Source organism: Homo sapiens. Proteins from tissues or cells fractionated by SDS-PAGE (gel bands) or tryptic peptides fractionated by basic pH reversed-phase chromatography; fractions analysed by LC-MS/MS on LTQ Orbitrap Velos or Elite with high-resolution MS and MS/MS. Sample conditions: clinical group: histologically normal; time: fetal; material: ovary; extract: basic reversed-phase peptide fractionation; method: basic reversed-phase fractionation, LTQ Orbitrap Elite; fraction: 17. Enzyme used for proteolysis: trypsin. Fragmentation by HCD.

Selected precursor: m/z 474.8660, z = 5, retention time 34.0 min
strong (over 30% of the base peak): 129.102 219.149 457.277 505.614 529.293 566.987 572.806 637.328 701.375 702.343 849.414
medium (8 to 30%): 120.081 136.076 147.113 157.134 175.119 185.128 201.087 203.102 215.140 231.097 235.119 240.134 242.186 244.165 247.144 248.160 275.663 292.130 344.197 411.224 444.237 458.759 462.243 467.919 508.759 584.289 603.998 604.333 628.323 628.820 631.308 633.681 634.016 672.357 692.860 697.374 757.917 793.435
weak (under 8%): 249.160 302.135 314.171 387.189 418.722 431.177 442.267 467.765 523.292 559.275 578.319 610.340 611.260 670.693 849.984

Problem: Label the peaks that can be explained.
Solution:
175.12 → y(1) +R
344.20 → y(5) 2+
444.24 → y(7) 2+ +AE
508.76 → y(8) 2+ +E
572.81 → y(9) 2+ +K
637.33 → y(10) 2+ +E
701.38 → y(11) 2+ +K
467.92 → y(11) 3+
757.92 → y(12) 2+ +L
505.61 → y(12) 3+
793.44 → y(13) 2+ +A
529.29 → y(13) 3+
849.98 → y(14) 2+ +I
566.99 → y(14) 3+
633.68 → y(16) 3+ +AE
242.19 → b(2) +LK
672.36 → b(6)
628.32 → y(10)-H2O 2+
628.82 → y(10)-NH3 2+
692.86 → y(11)-NH3 2+
157.13 → int IA-CO
185.13 → int IA
201.09 → int EA
203.10 → int TE-CO
231.10 → int TE
302.14 → int TEA
314.17 → int AEI
387.19 → int EKE
431.18 → int TEAE
442.27 → int ALKE
634.02 → y(16) 3+ M+1

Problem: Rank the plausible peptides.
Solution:
1) LKTEAEIALKEKEAENERLR, probability 99%

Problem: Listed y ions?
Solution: y1, y5, y7, y8, y9, y10, y11, y12, y13, y14 and y16.